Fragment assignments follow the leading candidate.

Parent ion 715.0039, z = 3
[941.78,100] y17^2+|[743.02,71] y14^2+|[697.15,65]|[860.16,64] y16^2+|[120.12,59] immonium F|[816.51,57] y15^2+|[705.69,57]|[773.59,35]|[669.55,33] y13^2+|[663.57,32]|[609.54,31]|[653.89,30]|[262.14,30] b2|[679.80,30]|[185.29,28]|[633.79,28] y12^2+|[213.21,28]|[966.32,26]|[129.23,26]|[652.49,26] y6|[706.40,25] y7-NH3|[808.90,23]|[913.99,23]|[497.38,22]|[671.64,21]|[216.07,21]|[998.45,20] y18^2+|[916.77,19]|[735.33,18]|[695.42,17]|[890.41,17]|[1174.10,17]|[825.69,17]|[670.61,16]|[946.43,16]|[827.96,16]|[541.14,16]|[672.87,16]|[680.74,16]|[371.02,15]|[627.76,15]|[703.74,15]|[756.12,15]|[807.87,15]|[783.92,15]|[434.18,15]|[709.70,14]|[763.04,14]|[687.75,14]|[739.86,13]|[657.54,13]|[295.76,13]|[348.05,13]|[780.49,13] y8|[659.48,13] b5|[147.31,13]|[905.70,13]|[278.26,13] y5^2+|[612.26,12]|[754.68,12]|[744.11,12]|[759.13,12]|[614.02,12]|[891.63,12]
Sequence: FNYSFFATNRDGAPPPEGR (near certain)
Mods: none | Formula: C97H135N27O29 | Cleavages seen: 10 of 18 | Species: Methylorubrum extorquens | Precursor neutral mass: 2141.990 Da | Order not shown by the fragments: T8-D11, G12-A13, P15-R19

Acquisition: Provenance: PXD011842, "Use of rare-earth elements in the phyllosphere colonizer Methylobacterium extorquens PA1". Biological source: Methylorubrum extorquens PA1. Sample details: strain: PA1; material: bacterial cells; setting: in planta (Arabidopsis thaliana phyllosphere). The protease used was trypsin. Which instrument and fragmentation? Orbitrap Fusion and HCD. The fragment scans are low resolution (about ±0.5 m/z).